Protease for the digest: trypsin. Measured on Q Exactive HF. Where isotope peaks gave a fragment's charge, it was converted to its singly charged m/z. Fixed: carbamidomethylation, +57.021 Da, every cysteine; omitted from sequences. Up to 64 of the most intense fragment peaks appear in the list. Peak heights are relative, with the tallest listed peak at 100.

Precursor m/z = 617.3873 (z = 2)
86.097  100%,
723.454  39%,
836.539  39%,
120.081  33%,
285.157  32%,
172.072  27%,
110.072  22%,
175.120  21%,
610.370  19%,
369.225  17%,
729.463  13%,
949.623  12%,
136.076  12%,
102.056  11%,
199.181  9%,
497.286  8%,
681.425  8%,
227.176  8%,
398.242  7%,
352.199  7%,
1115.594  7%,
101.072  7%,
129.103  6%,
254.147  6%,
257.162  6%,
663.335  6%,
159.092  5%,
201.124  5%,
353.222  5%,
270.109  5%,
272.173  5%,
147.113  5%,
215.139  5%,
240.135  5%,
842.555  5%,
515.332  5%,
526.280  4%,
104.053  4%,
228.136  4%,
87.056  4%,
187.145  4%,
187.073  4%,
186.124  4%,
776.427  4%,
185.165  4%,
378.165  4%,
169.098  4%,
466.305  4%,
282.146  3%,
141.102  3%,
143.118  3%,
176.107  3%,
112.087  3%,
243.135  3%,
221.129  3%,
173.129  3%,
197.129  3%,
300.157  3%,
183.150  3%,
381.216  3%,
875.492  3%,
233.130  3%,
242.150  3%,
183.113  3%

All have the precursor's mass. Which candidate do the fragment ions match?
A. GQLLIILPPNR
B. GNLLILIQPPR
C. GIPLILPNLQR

Answer: B

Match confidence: 99%
Annotated peaks:
- imm. L/I, 86.10
- imm. N, 87.06
- imm. Q, 101.07
- imm. R-NH3, 112.09
- b2, 172.07
- y1, 175.12
- internal-LL-CO, 199.18
- internal-LL, 227.18
- internal-NL, 228.14
- internal-IQ, 242.15
- a3, 257.16
- y2, 272.17
- b3, 285.16
- y3-NH3, 352.20
- y3, 369.23
- b4-NH3, 381.22
- b4, 398.24
- y4, 497.29
- y5, 610.37
- y6, 723.45
- y7, 836.54
- y8, 949.62